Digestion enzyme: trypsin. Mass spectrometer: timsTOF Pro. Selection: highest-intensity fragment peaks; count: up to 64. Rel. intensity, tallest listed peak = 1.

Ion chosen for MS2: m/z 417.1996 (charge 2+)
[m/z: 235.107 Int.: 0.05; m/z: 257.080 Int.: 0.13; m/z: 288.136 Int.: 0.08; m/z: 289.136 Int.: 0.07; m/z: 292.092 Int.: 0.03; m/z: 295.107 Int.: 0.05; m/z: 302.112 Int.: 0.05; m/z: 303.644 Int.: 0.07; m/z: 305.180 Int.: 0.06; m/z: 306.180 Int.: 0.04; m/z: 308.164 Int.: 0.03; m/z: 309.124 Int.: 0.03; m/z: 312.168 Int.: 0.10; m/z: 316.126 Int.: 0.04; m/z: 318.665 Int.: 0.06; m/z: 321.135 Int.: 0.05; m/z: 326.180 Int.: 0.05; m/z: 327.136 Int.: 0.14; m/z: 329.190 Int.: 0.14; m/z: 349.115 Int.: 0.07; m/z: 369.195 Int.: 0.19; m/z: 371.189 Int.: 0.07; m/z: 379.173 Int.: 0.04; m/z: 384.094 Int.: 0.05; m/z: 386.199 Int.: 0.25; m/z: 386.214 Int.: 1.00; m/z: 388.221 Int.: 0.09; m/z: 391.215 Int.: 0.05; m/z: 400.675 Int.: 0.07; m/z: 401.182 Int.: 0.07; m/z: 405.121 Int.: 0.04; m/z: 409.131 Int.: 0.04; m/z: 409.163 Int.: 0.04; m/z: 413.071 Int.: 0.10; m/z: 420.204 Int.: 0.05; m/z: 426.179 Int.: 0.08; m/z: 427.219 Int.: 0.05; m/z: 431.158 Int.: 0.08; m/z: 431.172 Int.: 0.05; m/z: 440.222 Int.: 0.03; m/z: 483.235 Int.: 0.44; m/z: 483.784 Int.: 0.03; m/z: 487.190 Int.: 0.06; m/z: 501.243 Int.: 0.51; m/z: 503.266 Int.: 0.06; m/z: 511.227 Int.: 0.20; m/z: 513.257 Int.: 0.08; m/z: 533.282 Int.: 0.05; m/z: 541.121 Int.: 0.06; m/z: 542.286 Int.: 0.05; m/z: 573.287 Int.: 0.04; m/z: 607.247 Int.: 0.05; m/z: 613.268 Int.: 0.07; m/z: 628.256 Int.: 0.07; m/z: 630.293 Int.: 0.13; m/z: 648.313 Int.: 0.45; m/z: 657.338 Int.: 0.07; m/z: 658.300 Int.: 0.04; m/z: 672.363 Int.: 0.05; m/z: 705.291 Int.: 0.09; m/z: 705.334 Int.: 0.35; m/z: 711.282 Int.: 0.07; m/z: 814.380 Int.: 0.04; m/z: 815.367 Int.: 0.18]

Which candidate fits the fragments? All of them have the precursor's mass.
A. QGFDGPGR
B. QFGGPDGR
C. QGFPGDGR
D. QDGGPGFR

The answer is A, QGFDGPGR. The counts of b and y ions that match are 5 for A, 2 for B, 3 for C and 2 for D.

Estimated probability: 0.99
Peak assignments: [(312.17, "y3-NH3"), (316.13, "b3-NH3"), (329.19, "y3"), (369.20, "y4-NH3"), (386.21, "y4"), (431.16, "b4-NH3"), (483.24, "y5-H2O"), (487.19, "b5-H2O"), (501.24, "y5"), (630.29, "y6-H2O"), (648.31, "y6"), (705.33, "y7")]